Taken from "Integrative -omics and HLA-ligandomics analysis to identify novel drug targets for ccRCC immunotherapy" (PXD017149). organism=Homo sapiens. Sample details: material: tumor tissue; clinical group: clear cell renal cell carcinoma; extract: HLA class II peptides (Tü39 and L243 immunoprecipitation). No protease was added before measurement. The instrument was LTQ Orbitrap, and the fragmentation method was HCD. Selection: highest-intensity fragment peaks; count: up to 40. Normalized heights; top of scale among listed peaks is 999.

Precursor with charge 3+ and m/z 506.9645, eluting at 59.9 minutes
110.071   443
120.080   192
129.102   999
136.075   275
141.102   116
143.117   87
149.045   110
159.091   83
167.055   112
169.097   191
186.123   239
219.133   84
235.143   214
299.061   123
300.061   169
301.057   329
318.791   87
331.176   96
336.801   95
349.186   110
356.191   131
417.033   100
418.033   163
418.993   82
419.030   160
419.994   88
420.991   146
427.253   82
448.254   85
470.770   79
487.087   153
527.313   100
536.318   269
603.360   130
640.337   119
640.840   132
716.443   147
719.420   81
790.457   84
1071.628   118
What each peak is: 219.133 -> y2, 356.191 -> y3, 235.143 -> y4++, 719.420 -> y6, 790.457 -> y7, 1071.628 -> y10, 536.318 -> y10++, 186.123 -> b2, 349.186 -> b3, 448.254 -> b4, 527.313 -> y10-H2O++, 169.097 -> b2-NH3, 331.176 -> b3-H2O, 603.360 -> internal PAIAHL, 110.071 -> Imm-H, 136.075 -> Imm-Y
First choice: GKYVPAIAHLIHSL (near certain)
Molecular formula: C72H115N19O17
Mass error: -0.1 ppm
Explained intensity: 40%
Backbone bonds with an ion: 8 of 13
Precursor neutral mass: 1517.872 Da